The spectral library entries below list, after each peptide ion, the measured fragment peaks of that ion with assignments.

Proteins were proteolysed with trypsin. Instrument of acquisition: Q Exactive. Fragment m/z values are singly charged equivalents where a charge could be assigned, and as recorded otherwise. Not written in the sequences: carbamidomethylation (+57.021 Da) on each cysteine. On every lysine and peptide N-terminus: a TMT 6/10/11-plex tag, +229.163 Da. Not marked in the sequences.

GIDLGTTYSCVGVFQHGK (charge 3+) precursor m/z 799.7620
120.081[335] = F immonium, 133.043[165] = C(cam) immonium, 136.076[406] = Y immonium, 159.092[48], 173.150[81],
175.119[165], 186.153[76], 230.170[999] = tag ion, 232.111[54], 248.181[251],
259.106[48], 276.134[55] = internal-FQ, 277.118[51], 287.192[69] = b1, 358.229[56],
376.276[560] = y1, 393.233[61], 400.275[55] = b2, 433.297[650] = y2, 447.313[134],
477.324[103], 489.360[53], 494.281[50], 515.303[384] = b3, 558.310[50],
561.356[173], 570.356[529] = y3, 621.309[91], 623.323[55], 628.387[121] = b4,
637.355[78], 681.387[146] = y4-NH3, 685.408[165] = b5, 686.366[139], 692.397[99],
698.416[62] = y4, 734.407[544], 743.389[343], 768.445[131] = b6-H2O, 786.457[167] = b6,
842.457[307], 845.485[309] = y5, 851.482[193], 869.493[355] = b7-H2O, 887.504[183] = b7,
908.470[79], 970.516[217], 1001.571[133] = y7, 1117.582[90], 1119.588[71] = b9-H2O,
1137.598[98] = b9, 1137.665[119], 1165.662[458], 1319.737[80], 1444.739[206],
1454.804[117], 1482.797[131], 1599.859[459], 1629.868[131], 1761.905[59],
1789.899[93], 1890.945[116], 1918.942[204], 2400.251[49]
Probability: 99%